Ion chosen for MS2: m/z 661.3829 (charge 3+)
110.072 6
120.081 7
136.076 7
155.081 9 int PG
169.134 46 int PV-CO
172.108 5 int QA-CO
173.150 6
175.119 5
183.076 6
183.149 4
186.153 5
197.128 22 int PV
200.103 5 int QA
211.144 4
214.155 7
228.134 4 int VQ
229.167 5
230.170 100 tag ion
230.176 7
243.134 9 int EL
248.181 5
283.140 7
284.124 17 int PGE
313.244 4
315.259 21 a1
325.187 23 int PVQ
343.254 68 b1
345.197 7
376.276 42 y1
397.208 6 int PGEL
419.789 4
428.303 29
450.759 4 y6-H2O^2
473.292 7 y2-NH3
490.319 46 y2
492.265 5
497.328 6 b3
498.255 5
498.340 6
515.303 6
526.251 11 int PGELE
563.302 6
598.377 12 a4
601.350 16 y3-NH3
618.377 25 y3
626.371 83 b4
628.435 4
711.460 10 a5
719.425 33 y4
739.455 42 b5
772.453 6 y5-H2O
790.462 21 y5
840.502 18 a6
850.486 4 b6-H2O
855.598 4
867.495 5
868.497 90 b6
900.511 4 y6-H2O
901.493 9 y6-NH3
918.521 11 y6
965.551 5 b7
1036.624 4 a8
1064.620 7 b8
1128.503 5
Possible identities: {"(tmt)-LPGELEPVQATQNK(tmt)": "99%"}
Modifications: a TMT 6/10/11-plex tag on the N-terminus and a TMT 6/10/11-plex tag on K14
Molecular formula: C82[13C]8H150N20[15N]2O27
Theoretical neutral mass: 1981.1250 Da
Mass error: +0.9 ppm
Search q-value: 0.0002
Protein's organism: Homo sapiens

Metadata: Sample from Homo sapiens. Conditions of this sample: run type: fraction series; material: cells; fraction: 4. The enzyme used for digestion was trypsin. Instrument and fragmentation method: Q Exactive HF, HCD.